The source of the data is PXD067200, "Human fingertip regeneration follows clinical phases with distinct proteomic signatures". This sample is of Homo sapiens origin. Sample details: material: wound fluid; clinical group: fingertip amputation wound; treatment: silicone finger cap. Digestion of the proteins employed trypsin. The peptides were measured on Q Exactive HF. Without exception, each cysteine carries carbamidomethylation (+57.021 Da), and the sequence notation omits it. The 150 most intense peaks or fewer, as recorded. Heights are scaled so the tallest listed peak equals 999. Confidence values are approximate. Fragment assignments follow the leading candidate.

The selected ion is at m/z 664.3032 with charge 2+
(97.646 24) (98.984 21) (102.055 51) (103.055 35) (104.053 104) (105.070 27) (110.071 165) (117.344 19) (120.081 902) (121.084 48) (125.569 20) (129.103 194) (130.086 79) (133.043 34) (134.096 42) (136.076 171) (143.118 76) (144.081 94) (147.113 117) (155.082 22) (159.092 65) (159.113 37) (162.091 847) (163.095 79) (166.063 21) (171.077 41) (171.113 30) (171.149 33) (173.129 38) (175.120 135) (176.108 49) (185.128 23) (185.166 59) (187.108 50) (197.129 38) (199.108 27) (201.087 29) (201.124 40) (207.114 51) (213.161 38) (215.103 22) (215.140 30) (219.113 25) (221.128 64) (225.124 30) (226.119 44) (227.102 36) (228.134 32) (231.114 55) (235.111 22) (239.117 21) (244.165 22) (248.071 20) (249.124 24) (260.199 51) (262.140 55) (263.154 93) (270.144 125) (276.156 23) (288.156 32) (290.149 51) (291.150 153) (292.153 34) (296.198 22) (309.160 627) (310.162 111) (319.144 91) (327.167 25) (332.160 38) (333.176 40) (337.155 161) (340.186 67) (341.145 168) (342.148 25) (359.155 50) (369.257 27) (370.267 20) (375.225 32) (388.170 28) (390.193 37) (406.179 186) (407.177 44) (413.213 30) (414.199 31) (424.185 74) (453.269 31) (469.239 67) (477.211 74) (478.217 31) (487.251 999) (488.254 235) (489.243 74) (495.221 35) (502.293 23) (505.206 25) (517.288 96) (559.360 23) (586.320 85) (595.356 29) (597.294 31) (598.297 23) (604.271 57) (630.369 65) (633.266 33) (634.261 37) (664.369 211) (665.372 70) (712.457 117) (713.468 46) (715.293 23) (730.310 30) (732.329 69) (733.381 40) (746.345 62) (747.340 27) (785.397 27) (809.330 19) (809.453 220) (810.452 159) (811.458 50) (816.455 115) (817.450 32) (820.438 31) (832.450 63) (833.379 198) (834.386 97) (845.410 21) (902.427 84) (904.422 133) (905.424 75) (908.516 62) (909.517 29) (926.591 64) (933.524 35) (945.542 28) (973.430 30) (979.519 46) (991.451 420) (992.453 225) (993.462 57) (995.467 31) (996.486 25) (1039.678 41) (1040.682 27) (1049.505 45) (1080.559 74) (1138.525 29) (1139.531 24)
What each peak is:
  147.113 y1 +K
  262.140 y2 +D
  333.176 y3 +A
  390.193 y4 +G
  487.251 y5 +P
  586.320 y6 +V
  746.345 y7 +C
  833.379 y8 +S
  904.422 y9 +A
  991.451 y10 +S
  1138.525 y11 +F
  337.155 b2 +[Acetyl]-FF
  424.185 b3 +S
  495.221 b4 +A
  129.103 y1-H2O
  130.086 y1-NH3
  469.239 y5-H2O
  973.430 y10-H2O
  319.144 b2-H2O
  406.179 b3-H2O
  477.211 b4-H2O
  162.091 a1
  309.160 a2
  155.082 internal PG
  197.129 internal VP
  226.119 internal PGA
  248.071 internal SC
  341.145 internal PGAD
  120.081 imm(F)
  133.043 imm(C(cam))
  121.084 imm(F) isotope
  163.095 a1 isotope
  310.162 a2 isotope
  342.148 internal PGAD isotope
  478.217 b4-H2O isotope
  488.254 y5 isotope
  834.386 y8 isotope
  905.424 y9 isotope
  992.453 y10 isotope
  993.462 y10 2nd isotope
  1139.531 y11 isotope
ID: [Acetyl]-FFSASCVPGADK
Certainty: 0.80